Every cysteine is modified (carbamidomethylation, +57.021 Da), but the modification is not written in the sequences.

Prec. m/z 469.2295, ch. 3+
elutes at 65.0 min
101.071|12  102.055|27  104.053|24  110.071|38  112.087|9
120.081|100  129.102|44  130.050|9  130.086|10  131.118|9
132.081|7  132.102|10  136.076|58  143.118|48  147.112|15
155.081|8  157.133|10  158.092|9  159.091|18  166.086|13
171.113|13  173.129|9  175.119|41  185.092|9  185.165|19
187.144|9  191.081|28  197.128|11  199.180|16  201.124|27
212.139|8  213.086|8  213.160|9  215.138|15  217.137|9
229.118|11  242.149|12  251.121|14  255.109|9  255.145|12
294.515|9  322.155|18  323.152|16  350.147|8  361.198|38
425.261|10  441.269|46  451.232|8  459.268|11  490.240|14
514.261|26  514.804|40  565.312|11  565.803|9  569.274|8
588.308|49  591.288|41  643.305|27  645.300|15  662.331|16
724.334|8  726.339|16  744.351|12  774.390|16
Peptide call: DRLEETATEWR - 99%
Modified residues: none
Formula: C59H92N18O22
Calculated mass: 1404.6634 Da
Precursor error: +2.4 ppm
Cleavages seen: 7 of 10
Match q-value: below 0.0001
Species: Nematostella vectensis
Order not shown by the fragments: D1-E4
Labelled peaks:
- 102.055: E immonium
- 112.087: R-NH3 immonium
- 158.092: y1-NH3
- 159.091: W immonium
- 175.119: y1
- 255.109: b2-NH3
- 322.155: b5++
- 323.152: y5-NH3++
- 361.198: y2
- 490.240: y3
- 514.261: b4
- 591.288: y4
- 643.305: b5
- 645.300: y5-NH3
- 662.331: y5
- 726.339: b6-H2O
- 744.351: b6

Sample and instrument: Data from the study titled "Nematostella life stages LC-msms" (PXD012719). The biological source of the sample is Nematostella vectensis. Digestion enzyme: trypsin. For these measurements the instrument was Q Exactive and fragmentation was done by HCD.